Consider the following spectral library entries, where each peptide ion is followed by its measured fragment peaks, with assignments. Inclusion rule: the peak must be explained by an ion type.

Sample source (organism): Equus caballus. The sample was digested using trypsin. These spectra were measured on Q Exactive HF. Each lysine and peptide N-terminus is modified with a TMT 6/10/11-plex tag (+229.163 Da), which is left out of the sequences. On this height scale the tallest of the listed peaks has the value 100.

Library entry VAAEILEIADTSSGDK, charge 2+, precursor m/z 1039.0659
peak(230.170, 100) (whole tag)
peak(243.134, 3) (EI internal)
peak(272.124, 3) (AAE internal)
peak(301.243, 23) (a1)
peak(329.238, 36) (b1)
peak(372.280, 4) (a2)
peak(376.275, 54) (y1)
peak(400.275, 25) (b2)
peak(443.317, 4) (a3)
peak(471.312, 19) (b3)
peak(491.302, 3) (y2)
peak(548.324, 8) (y3)
peak(572.360, 10) (a4)
peak(600.355, 58) (b4)
peak(635.356, 8) (y4)
peak(685.444, 5) (a5)
peak(713.439, 30) (b5)
peak(722.388, 7) (y5)
peak(823.435, 19) (y6)
peak(826.523, 16) (b6)
peak(938.462, 7) (y7)
peak(955.565, 22) (b7)
peak(1009.499, 12) (y8)
peak(1068.650, 6) (b8)
peak(1122.583, 7) (y9)
peak(1251.626, 5) (y10)
peak(1254.714, 4) (b10)
peak(1364.710, 5) (y11)
How sure: 99%